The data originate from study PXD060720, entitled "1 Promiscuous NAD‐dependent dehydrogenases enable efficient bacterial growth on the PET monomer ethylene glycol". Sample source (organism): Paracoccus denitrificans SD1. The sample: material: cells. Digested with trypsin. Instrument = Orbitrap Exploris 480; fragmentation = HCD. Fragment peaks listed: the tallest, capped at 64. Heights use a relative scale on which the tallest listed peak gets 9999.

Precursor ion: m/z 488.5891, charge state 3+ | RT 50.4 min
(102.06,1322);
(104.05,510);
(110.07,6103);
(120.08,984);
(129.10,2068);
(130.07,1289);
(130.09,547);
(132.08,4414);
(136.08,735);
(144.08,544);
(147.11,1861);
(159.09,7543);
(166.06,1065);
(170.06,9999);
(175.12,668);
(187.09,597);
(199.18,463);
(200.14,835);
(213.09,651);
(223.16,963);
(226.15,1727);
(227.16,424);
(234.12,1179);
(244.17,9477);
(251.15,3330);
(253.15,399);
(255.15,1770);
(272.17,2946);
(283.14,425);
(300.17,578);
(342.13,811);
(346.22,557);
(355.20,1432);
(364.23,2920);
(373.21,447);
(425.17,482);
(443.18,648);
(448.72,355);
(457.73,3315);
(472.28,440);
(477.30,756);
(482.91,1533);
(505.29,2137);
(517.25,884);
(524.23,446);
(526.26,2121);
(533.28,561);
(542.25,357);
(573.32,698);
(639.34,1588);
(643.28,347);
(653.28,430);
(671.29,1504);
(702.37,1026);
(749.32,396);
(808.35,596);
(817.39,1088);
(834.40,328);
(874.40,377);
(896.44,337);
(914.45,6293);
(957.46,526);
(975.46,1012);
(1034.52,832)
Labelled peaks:
102.06	immonium E
110.07	immonium H
129.10	y1-H2O
130.09	y1-NH3
147.11	y1
159.09	immonium W
213.09	int(PD)
223.16	int(LH-CO)
226.15	y2-H2O
244.17	y2
251.15	int(LH)
272.17	a2
300.17	b2
342.13	int(PDE)
355.20	y3-H2O
364.23	int(LLH)
373.21	y3
443.18	int(PDET)
448.72	y8-H2O++
457.73	y8++
472.28	y4
482.91	parent-NH3+++
517.25	y9-H2O++
526.26	y9++
542.25	int(PDETV)
573.32	y5
639.34	y11++
671.29	int(PDETVE)
702.37	y6
817.39	y7
896.44	y8-H2O
914.45	y8
Plausible peptides:
  WLLHPDETVEPK [99%]
Elemental formula: C68H102N16O20; Error: -0.1 ppm; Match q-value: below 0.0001; Species: Paracoccus denitrificans; Neutral mass: 1462.745 Da